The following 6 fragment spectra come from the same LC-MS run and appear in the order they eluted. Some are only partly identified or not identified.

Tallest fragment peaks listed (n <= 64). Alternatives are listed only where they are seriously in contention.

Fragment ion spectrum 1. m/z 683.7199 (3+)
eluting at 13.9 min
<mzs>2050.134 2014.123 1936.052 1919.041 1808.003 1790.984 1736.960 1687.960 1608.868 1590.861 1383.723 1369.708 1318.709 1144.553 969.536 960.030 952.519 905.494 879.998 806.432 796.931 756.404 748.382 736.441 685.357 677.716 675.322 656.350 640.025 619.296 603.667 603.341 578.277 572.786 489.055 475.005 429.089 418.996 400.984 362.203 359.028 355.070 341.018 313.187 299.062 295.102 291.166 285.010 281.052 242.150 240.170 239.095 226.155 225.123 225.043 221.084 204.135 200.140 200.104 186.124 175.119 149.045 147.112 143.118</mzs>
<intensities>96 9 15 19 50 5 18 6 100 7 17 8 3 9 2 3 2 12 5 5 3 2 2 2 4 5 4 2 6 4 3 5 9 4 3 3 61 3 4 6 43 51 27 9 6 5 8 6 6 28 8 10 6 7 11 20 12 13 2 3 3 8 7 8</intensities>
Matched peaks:
- y1, 147.112
- y2, 204.135
- y3, 291.166
- y4, 362.203
- y6, 578.277
- y11, 1144.553
- y11(2+), 572.786
- y13, 1369.708
- y13(2+), 685.357
- y15, 1608.868
- y16, 1736.960
- y17, 1808.003
- y17(3+), 603.341
- y18, 1936.052
- b2, 242.150
- b3, 313.187
- b13(2+), 736.441
- b15, 1687.960
- b16(2+), 879.998
- y2-18, 186.124
- y15-18, 1590.861
- y17-17, 1790.984
- y18-17, 1919.041
- y18-17(2+), 960.030
- b2-17, 225.123
- p-18(3+), 677.716
- QA internal, 200.104
- AK internal, 200.140
- KP internal, 226.155
- PK[+14.0157] internal, 240.170
Top hit: IQAKPK[+14.0157]PKPNQNLSEASGK
Confidence: favoured
Close rivals: IQAKPKPK[+14.0157]PNQNLSEASGK (outside chance)
These differ only in where the modification sits.

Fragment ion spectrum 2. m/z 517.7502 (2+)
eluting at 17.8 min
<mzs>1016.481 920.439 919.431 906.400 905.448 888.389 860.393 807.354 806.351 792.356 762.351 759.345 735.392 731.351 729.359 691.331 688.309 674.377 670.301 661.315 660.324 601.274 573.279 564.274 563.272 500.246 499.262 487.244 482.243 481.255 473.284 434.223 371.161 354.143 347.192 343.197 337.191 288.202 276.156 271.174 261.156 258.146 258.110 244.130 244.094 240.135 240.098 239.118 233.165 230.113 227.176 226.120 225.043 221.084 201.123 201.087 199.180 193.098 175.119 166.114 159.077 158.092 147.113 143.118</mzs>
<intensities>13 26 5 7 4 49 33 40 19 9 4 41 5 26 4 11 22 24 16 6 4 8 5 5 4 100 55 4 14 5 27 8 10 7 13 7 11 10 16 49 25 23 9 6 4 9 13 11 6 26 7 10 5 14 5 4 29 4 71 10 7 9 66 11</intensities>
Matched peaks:
- y1, 147.113
- y2, 276.156
- y3, 347.192
- y4, 434.223
- y7, 735.392
- b5, 601.274
- b6, 688.309
- b7, 759.345
- b8, 888.389
- y2-18, 258.146
- b6-18, 670.301
- a5, 573.279
- a7, 731.351
- a8, 860.393
Top hit: C[+39.9949]RSTISAEK
Confidence: favoured

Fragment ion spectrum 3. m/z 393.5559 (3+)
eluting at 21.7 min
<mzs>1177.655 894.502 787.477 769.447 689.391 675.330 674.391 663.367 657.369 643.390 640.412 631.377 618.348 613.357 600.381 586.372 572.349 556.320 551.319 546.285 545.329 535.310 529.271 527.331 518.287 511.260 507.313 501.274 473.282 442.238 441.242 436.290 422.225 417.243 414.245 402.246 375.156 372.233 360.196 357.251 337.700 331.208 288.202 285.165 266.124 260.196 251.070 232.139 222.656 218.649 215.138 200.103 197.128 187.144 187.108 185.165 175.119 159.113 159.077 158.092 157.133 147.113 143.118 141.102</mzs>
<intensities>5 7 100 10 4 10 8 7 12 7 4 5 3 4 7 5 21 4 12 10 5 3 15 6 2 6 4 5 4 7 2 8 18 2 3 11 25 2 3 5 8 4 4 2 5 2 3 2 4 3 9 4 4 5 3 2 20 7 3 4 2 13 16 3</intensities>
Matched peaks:
- y1, 147.113
- y3, 436.290
- y3(2+), 218.649
- y4, 551.319
- b4, 442.238
- b5, 529.271
- b5-18, 511.260
- a4, 414.245
- a5, 501.274
Top hit: RLDGSVDFK[+14.0157]K
Confidence: outside chance

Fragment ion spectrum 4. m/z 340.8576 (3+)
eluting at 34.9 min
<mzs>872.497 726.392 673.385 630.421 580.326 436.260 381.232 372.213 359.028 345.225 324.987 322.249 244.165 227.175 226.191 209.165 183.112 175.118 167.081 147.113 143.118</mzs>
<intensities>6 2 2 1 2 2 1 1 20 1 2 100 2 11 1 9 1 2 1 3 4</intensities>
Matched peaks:
- y1, 147.113
- y5, 630.421
- y6(2+), 381.232
- y7-17, 872.497
- y7-18(2+), 436.260
Top hit: MQMLK[+14.0157]LDK
Confidence: outside chance
Close rivals: MQMLKLD[+14.0157]K (outside chance); MQMLKLDK[+14.0157] (outside chance)
These differ only in where the modification sits.

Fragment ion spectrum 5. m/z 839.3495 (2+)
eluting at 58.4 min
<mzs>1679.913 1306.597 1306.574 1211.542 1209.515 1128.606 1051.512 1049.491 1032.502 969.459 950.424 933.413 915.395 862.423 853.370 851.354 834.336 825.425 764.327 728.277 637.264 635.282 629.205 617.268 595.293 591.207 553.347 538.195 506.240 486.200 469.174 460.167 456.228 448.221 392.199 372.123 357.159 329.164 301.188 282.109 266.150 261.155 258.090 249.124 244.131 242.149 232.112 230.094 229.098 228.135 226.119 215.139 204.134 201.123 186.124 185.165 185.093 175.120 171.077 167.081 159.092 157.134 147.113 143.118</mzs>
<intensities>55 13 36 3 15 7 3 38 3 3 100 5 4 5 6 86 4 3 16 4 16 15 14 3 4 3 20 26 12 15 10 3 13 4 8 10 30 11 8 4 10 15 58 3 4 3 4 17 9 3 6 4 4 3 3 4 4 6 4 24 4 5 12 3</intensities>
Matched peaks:
- y1, 147.113
- y2, 261.155
- y3, 392.199
- y4, 506.240
- y5, 635.282
- y6, 764.327
- y7, 851.354
- y8, 950.424
- y9, 1049.491
- y10, 1209.515
- y11, 1306.574
- b3, 372.123
- b4, 469.174
- b5, 629.205
- b6, 728.277
- y2-17, 244.131
- y5-18, 617.268
- y7-17, 834.336
- a2, 229.098
- PC[+57.0215]-28 internal, 230.094
- PC[+57.0215] internal, 258.090
- PC[+57.0215]V internal, 357.159
- PC[+57.0215]VV internal, 456.228
- SEEN internal, 460.167
- LDPC[+57.0215] internal, 486.200
Top hit: C[+39.9949]LDPC[+57.0215]VVSEENMNK
Confidence: favoured

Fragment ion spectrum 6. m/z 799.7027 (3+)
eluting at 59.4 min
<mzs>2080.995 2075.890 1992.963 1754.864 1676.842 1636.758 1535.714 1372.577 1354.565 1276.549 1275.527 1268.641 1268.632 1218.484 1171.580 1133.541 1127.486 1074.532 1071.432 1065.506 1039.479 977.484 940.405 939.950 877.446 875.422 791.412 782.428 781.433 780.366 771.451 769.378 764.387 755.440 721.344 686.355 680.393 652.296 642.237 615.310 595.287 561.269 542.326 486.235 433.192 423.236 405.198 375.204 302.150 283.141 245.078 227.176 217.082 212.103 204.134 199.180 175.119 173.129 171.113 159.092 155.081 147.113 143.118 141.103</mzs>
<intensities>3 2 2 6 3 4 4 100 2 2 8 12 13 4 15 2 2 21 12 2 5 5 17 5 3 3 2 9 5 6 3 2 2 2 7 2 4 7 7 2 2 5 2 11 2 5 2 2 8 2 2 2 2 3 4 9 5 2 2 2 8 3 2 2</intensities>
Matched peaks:
- y1, 147.113
- y2, 204.134
- y5, 561.269
- y9, 977.484
- y10, 1074.532
- y11, 1171.580
- y12, 1268.632
- y16(2+), 877.446
- b2, 245.078
- b6, 642.237
- b10, 1127.486
- a2, 217.082
- PNA internal, 283.141
- PPYQ internal, 486.235
Top hit: DEDPNAPPYQPPPPFTAPMEGK via the M+2 peak
Confidence: probable
Mods: none | Formula: C108H155N25O35S | Backbone bonds with an ion: 9 of 21

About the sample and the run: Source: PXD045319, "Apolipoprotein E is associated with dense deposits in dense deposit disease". Source species: Homo sapiens. Proteolysis: trypsin.